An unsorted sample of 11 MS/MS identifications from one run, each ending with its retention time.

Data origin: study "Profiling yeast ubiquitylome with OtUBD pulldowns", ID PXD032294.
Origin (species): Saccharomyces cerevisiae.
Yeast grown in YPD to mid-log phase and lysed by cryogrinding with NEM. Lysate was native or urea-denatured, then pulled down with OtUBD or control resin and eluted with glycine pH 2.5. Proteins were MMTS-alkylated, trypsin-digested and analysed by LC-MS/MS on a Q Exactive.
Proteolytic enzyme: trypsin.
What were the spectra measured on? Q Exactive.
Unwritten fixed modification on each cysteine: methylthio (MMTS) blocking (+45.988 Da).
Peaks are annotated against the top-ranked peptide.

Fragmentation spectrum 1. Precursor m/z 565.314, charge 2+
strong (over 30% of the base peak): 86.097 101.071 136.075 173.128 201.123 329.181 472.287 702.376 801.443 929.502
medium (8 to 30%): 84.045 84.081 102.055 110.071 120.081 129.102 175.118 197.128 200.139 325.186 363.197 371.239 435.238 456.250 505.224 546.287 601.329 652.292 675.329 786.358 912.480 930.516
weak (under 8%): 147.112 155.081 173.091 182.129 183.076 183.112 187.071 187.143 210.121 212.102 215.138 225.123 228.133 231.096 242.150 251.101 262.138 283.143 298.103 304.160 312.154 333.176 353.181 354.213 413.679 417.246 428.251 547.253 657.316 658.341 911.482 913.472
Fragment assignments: a_2 = 173.128, y_6 = 702.376, y_7 = 801.443, imm. Q = 101.071, imm. L/I = 86.097, y_8 = 929.502, b_3 = 329.181, b_2 = 201.123, y_4 = 472.287, y_8-18^2 = 456.250, y_1 = 175.118, imm. E-18 = 84.045, y_3 = 371.239, y_5 = 601.329, QV-28 internal = 200.139, PV internal = 197.128, imm. E = 102.055, y_8-17 = 912.480, QV internal = 228.133, y_3-17 = 354.213, b_2-18 = 183.112, TE internal = 231.096, b_3-17 = 312.154, IQ internal = 242.150, b_4 = 428.251, b_6 = 658.341
Best match: SIQVTETPVR
ID confidence: 99%
Recorded at 62.2 min

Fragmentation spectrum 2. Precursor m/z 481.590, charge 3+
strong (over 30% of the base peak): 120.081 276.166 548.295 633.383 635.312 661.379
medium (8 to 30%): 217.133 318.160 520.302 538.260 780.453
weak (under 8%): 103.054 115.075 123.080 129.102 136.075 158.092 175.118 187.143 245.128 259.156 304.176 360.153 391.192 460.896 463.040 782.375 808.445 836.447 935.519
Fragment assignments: imm. F = 120.081, y_5 = 635.312, y_2 = 276.166, b_5 = 661.379, b_4 = 548.295, a_5 = 633.383, y_4 = 538.260, a_6 = 780.453, y_5^2 = 318.160, a_4 = 520.302, FP-28 internal = 217.133, y_1 = 175.118, b_2 = 304.176, b_6 = 808.445, y_3 = 391.192, y_6 = 782.375, FP internal = 245.128, PFD internal = 360.153, y_1-17 = 158.092
Best match: RFPFLFPFDTR
ID confidence: 99%
Recorded at 159.1 min

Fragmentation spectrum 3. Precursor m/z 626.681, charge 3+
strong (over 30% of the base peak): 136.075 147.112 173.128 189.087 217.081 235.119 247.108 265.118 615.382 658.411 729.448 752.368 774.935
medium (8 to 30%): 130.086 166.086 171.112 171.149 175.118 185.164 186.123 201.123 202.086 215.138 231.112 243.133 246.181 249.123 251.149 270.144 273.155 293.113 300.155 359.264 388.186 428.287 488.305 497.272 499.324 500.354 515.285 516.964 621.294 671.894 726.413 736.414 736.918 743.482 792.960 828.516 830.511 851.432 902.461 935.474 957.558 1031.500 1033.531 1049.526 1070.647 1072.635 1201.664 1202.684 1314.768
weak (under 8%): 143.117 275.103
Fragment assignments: b_2 = 217.081, y_13^2 = 774.935, y_5 = 615.382, a_2 = 189.087, y_12^2 = 726.413, y_7 = 830.511, y_11 = 1314.768, y_10 = 1201.664, y_4 = 500.354, y_1 = 175.118, y_13^3 = 516.964, y_9 = 1072.635, y_6 = 743.482
Best match: SELPHLEELSKDVLLR
ID confidence: 99%
Recorded at 132.5 min

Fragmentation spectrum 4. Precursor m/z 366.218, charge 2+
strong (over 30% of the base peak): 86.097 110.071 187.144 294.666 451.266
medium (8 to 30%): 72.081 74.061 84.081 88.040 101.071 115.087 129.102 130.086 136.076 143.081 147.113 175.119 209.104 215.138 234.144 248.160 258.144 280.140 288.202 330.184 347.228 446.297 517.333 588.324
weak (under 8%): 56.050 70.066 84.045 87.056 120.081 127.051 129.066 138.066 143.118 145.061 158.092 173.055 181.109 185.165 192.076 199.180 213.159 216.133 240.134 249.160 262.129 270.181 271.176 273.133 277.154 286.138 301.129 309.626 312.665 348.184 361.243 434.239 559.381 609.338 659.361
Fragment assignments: imm. L/I = 86.097, y_1-18 = 129.102, y_2 = 234.144, y_4 = 446.297, y_1 = 147.113, y_3 = 347.228, imm. V = 72.081, imm. K-17 = 84.081, y_4-17^2 = 215.138, a_3 = 258.144, y_1-17 = 130.086, a_1 = 88.040, b_3 = 286.138, a_2 = 145.061, b_2 = 173.055, y_2-18 = 216.133, GLV internal = 270.181, y_5 = 559.381
Best match: DGLVLSK
ID confidence: 99%
Recorded at 57.3 min

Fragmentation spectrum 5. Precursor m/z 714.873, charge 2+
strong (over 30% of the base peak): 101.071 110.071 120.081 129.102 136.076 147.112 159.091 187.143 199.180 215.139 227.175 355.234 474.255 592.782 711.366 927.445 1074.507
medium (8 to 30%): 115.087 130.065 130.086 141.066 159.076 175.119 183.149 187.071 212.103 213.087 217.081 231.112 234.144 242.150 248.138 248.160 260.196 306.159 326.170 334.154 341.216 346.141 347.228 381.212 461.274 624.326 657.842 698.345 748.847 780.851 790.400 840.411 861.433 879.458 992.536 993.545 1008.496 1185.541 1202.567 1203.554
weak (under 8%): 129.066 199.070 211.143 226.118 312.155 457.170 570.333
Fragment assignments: a_2 = 199.180, y_9 = 1074.507, y_8 = 927.445, y_1-18 = 129.102, imm. Q = 101.071, imm. F = 120.081, imm. Y = 136.076, y_1 = 147.112, b_2 = 227.175, y_6 = 711.366, y_10-18^2 = 592.782, b_3 = 355.234, y_10 = 1202.567, y_7 = 840.411, y_10-17 = 1185.541, y_1-17 = 130.086, LQ internal = 242.150, y_4 = 461.274, y_3 = 347.228, y_2 = 260.196, SE internal = 217.081, SE-18 internal = 199.070
Best match: LLQFSESYNSIK
ID confidence: 99%
Recorded at 107.3 min

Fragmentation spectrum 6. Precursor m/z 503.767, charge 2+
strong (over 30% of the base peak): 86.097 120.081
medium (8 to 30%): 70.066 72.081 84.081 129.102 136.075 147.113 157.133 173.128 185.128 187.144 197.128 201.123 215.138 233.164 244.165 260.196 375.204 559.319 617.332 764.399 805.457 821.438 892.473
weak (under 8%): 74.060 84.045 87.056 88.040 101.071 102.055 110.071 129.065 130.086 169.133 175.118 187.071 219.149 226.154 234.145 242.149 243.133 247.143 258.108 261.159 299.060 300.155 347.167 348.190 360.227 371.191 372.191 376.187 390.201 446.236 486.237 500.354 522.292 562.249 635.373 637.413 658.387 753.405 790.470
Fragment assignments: imm. L/I = 86.097, imm. F = 120.081, y_2 = 244.165, a_2 = 215.138, y_6 = 764.399, y_1-18 = 129.102, imm. P = 70.066, y_1 = 147.113, y_5 = 617.332, imm. K-17 = 84.081, IF-28 internal = 233.164, y_3 = 375.204, b_2 = 243.133, y_1-17 = 130.086, b_3 = 390.201, IF internal = 261.159, y_2-18 = 226.154, b_3-18 = 372.191, a_1 = 102.055, imm. E-18 = 84.045, y_4-18 = 486.237
Best match: EIFLEMPK
ID confidence: 99%
Apparently also in the isolation window: LAGEIFDLK [z=2] - b_2 = 185.128, b_3 = 242.149, y_2 = 260.196, b_4 = 371.191, y_4 = 522.292, y_5 = 635.373, y_7 = 821.438, y_8 = 892.473
Recorded at 115.6 min

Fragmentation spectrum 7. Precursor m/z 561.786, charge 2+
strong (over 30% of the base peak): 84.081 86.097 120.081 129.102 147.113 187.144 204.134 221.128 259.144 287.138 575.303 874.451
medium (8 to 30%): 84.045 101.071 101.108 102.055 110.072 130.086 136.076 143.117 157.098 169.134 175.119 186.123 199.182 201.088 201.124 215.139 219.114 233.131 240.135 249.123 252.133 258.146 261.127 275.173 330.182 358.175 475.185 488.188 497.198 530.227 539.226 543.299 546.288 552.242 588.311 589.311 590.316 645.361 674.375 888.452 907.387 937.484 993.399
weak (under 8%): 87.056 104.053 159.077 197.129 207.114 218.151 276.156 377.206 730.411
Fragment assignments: a_2 = 221.128, imm. K-17 = 84.081, y_1-18 = 129.102, y_1 = 147.113, y_5 = 575.303, imm. F = 120.081, y_8 = 874.451, b_2 = 249.123, y_1-17 = 130.086, imm. E-18 = 84.045, y_6 = 674.375, imm. E = 102.055, imm. K = 101.108, y_2-18 = 258.146, y_3 = 377.206, y_2 = 276.156
Best match: TFAEVPTTEK
ID confidence: 99%
Recorded at 63.4 min

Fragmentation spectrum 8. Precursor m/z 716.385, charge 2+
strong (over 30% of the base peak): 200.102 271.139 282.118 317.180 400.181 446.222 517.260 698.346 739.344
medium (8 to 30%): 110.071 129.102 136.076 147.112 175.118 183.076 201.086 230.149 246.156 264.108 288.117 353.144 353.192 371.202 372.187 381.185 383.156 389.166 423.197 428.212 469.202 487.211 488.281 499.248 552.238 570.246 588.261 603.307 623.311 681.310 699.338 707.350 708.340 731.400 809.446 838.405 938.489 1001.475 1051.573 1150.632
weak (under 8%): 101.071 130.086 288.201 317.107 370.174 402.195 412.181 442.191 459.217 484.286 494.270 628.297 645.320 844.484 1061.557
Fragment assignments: b_3 = 282.118, imm. H = 110.071, y_1-18 = 129.102, b_4 = 381.185, y_7 = 809.446, y_1 = 147.112, y_9 = 1051.573, y_3 = 371.202, y_3-18 = 353.192, b_6 = 623.311, b_3-18 = 264.108, y_10 = 1150.632, y_8 = 938.489, y_4 = 484.286, b_5 = 494.270, y_1-17 = 130.086, b_10 = 1061.557
Best match: GSHVLEPEVIHSK
ID confidence: 99%
Recorded at 56.4 min

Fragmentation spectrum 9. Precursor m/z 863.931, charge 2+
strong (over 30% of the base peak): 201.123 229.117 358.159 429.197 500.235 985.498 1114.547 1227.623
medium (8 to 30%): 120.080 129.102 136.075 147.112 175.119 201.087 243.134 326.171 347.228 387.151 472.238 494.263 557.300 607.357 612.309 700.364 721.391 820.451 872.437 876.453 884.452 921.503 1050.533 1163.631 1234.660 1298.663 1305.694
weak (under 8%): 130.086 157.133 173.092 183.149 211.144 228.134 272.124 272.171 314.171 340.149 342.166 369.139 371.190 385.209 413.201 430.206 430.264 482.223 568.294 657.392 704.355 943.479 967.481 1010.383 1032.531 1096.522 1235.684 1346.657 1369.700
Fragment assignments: a_2 = 201.123, b_2 = 229.117, y_9 = 1114.547, b_4 = 429.197, b_3 = 358.159, b_5 = 500.235, y_8 = 985.498, y_10 = 1227.623, y_10-64 = 1163.631, y_7 = 884.452, y_8-64 = 921.503, y_11 = 1298.663, y_3 = 347.228, IE internal = 243.134, y_6 = 721.391, y_1 = 147.112, y_4 = 494.263, y_7-64 = 820.451, y_11-64 = 1234.660, a_5 = 472.238, imm. Y = 136.075, EA internal = 201.087, y_1-18 = 129.102, y_12-64 = 1305.694, NL internal = 228.134, y_9-18 = 1096.522, b_5-18 = 482.223, y_12 = 1369.700, EAA internal = 272.124, IEA internal = 314.171, y_4-64 = 430.264, y_6-64 = 657.392, EA-28 internal = 173.092, IEAA internal = 385.209, y_8-18 = 967.481, b_3-18 = 340.149, y_1-17 = 130.086
Best match: DIEAALETYNLM[+15.9949]SLK
ID confidence: 99%
Recorded at 145.2 min

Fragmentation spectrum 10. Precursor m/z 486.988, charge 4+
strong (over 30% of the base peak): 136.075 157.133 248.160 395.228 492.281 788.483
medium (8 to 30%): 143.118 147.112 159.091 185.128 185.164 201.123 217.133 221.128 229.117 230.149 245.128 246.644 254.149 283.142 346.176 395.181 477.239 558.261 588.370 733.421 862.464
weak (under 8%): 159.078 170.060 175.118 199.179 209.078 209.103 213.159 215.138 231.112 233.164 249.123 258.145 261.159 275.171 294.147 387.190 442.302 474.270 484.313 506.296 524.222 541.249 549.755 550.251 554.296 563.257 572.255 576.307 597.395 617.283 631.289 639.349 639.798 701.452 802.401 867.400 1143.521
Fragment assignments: y_4 = 492.281, imm. Y = 136.075, y_2 = 248.160, y_3 = 395.228, imm. W = 159.091, FP-28 internal = 217.133, PFT internal = 346.176, y_4^2 = 246.644, y_1 = 147.112, FP internal = 245.128, y_2-18 = 230.149, TF-28 internal = 221.128, b_3 = 395.181, b_9-18^2 = 563.257, EK internal = 258.145, y_5 = 639.349, TF internal = 249.123, b_4 = 524.222, TF-18 internal = 231.112, y_4-18 = 474.270, AH internal = 209.103, b_9 = 1143.521
Best match: WAHEKENTFYFPFTK
ID confidence: 99%
Recorded at 120.4 min

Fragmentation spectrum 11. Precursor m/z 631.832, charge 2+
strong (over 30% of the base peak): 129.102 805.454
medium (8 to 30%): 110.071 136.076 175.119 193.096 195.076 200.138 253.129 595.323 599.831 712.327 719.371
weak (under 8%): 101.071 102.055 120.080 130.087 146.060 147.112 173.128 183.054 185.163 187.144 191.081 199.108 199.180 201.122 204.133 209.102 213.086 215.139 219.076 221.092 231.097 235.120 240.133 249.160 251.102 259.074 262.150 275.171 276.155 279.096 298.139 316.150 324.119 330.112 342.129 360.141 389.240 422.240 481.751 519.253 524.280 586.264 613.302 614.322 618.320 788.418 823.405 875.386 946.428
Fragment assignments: y_7 = 805.454, parent-64^2 = 599.831, imm. Y = 136.076, y_1 = 175.119, y_5 = 595.323, b_2-64 = 195.076, b_2 = 259.074, y_2 = 262.150, y_4 = 524.280, imm. Q = 101.071, b_3 = 330.112
Best match: [-17.0265]-QM[+15.9949]AKPIAYVSR
ID confidence: 99%
Apparently also in the isolation window: DSLAYGYTESR [z=2] - b_3 = 316.150, y_6 = 712.327, y_7 = 875.386, y_8 = 946.428
Recorded at 65.9 min